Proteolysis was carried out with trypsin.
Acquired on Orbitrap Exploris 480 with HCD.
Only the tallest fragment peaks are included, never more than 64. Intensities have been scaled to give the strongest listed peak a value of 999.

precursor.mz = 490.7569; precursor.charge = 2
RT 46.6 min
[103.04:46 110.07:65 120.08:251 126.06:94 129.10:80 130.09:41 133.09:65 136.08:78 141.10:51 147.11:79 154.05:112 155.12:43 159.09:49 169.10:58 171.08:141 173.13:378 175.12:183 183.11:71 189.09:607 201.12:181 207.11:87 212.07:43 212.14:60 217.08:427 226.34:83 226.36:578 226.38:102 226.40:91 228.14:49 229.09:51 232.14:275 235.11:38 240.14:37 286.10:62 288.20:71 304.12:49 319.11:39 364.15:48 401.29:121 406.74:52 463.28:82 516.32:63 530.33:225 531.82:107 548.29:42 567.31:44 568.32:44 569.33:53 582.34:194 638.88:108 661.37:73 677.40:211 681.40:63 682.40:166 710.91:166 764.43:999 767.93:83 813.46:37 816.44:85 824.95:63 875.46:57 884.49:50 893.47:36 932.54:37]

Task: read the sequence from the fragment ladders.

Precursor: m/z 490.7569; charge: 2+; neutral mass: 979.499 Da.

The y ladder begins at 19.018 (water plus a proton) and is read from the C-terminus:
y1 175.12: +156.10 = R
y2 288.20: +113.08 = L/I
y3 401.29: +113.09 = L/I
y4 530.33: +129.04 = E
y5 677.40: +147.07 = F
y6 764.43: +87.03 = S
y7 893.47: +129.04 = E
Subtract the last y ion from the whole peptide (MH+): 87.04 = S

b-ion series, N-terminus onward, starting at 1.007 (a proton):
b2 217.08: +216.07 = a gap that fits D + T, or E + S (order open)
b3 304.12: +87.04 = S

Assigned peptide SESFELLR, theoretical mass 979.497 Da. The masses do not tell L from I, so that choice is not read from the ladders.

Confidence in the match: high, 99%
Labelled peaks: 764.43 y6+, 189.09 a2+, 217.08 b2+, 120.08 F immonium, 530.33 y4+, 677.40 y5+, 175.12 y1+, 401.29 y3+, 207.11 internal-SF-CO, 288.20 y2+, 286.10 b3-H2O+, 875.46 y7-H2O+, 304.12 b3+, 364.15 internal-ESF, 235.11 internal-SF, 893.47 y7+